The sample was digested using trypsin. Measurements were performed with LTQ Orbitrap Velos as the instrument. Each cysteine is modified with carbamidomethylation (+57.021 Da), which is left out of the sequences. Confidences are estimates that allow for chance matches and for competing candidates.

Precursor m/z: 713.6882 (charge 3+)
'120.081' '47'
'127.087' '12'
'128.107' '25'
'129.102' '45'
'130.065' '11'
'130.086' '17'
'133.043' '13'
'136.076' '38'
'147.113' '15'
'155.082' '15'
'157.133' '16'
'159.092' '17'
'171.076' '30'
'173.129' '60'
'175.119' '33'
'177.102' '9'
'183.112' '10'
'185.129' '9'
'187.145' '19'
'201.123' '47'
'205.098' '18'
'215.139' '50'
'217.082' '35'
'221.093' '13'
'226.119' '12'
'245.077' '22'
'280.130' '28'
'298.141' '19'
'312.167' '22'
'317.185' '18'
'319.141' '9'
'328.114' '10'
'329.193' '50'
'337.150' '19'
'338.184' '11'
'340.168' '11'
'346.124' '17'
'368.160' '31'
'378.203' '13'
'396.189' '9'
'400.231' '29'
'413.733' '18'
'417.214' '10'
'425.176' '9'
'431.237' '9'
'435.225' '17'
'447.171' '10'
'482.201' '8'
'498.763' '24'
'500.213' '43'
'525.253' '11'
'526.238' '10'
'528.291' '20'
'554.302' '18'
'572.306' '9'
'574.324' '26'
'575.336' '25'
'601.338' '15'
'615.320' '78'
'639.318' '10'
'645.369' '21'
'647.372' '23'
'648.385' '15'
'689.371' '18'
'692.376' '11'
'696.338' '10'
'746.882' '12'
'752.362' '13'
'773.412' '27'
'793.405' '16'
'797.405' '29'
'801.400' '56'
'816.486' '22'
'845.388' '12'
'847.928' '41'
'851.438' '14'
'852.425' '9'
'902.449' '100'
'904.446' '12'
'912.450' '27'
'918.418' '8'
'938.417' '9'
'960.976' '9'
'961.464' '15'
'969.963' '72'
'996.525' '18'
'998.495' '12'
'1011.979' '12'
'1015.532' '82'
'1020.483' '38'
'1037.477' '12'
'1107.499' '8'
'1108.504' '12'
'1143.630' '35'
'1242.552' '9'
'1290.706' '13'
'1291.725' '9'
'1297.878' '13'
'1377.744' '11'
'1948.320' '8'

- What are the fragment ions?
  175.119  y1 +R
329.193  y3 +PG
400.231  y4 +A
528.291  y5 +Q
615.320  y6 +S
801.400  y7 +W
902.449  y8 +T
1015.532  y9 +L
1143.630  y10 +K
1290.706  y11 +F
689.371  y12^2 +S
746.882  y13^2 +D
797.405  y14^2 +T
847.928  y15^2 +T
912.450  y16^2 +E
969.963  y17^2 +D
1020.483  y18^2 +T
201.123  b2 +VT
312.167  y3-NH3
1011.979  y18-NH3^2
183.112  b2-H2O
298.141  b3-H2O
173.129  a2
127.087  int(PG-CO)
155.082  int(PG)
187.145  int(LT-CO)
215.139  int(LT)
217.082  int(TD)
226.119  int(APG)
245.077  int(DE)
328.114  int(TDE-H2O)
346.124  int(TDE)
447.171  int(TDET)
120.081  imm. F
159.092  imm. W

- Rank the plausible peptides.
  VTDETTDSFKLTWSQAPGR
Confidence in the match: 0.99

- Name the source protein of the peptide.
  Collagen alpha-1(XII) chain (Col12a1, Q60847), residues 731 to 749.